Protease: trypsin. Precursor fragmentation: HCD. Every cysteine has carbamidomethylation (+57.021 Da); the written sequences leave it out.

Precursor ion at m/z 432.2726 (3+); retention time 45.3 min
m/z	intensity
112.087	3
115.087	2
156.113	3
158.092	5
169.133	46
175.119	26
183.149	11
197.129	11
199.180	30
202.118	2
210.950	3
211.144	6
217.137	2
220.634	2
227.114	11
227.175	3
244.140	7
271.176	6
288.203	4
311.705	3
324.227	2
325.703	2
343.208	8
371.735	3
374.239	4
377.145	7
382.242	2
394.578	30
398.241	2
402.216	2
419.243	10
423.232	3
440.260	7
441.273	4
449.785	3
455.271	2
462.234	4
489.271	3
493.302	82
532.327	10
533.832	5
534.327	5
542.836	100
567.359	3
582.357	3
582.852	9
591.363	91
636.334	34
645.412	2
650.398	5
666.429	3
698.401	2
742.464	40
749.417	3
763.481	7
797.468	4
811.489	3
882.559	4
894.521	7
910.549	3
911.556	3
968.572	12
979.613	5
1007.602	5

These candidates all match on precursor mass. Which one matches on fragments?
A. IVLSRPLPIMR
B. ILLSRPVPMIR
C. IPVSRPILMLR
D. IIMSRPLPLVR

(C)
The matched b and y ions number 4 for A, 6 for B, 17 for C and 5 for D.

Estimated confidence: near certain, 99%
Identified fragments: 112.087 -> imm. R-NH3; 158.092 -> y1-NH3; 169.133 -> PV-CO internal; 175.119 -> y1; 183.149 -> a2; 197.129 -> PV internal; 199.180 -> IL-CO internal; 211.144 -> b2; 227.175 -> IL internal; 244.140 -> SR internal; 271.176 -> y2-NH3; 288.203 -> y2; 324.227 -> PIL internal; 325.703 -> b6++; 343.208 -> VSR internal; 371.735 -> y6++; 382.242 -> b7++; 394.578 -> y10+++; 402.216 -> y3-NH3; 419.243 -> y3; 440.260 -> PVSR internal; 441.273 -> y7-NH3++; 449.785 -> y7++; 455.271 -> PILM internal; 493.302 -> y8++; 532.327 -> y4; 533.832 -> y9-H2O++; 534.327 -> y9-NH3++; 542.836 -> y9++; 582.357 -> y10-H2O++; 582.852 -> y10-NH3++; 591.363 -> y10++; 645.412 -> y5; 650.398 -> b6; 742.464 -> y6; 763.481 -> b7; 968.572 -> y8-NH3; 979.613 -> a9; 1007.602 -> b9